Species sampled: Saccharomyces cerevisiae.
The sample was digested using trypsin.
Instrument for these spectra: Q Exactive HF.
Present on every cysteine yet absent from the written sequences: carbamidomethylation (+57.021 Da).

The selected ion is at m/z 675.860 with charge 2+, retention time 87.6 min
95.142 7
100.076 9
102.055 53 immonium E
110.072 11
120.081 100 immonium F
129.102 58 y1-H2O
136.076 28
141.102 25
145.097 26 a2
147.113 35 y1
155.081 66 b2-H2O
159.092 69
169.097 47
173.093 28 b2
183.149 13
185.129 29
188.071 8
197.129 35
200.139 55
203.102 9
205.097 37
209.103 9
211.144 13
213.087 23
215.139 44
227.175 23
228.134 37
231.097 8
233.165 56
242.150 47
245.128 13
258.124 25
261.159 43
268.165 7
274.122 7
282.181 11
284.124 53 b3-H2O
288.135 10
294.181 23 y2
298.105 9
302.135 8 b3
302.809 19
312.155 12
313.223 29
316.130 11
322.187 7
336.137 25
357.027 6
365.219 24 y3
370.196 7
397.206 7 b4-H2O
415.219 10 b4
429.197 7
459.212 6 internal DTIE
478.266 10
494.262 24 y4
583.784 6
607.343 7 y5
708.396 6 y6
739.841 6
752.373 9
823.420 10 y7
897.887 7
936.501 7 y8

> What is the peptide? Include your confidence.
ATELLDTIEAFK [high, 99%]

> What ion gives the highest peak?
m/z 120.081 corresponds to immonium F, i.e. the immonium ion of phenylalanine.

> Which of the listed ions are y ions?
y1, y2, y3, y4, y5, y6, y7 and y8.

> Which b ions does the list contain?
b2, b3 and b4.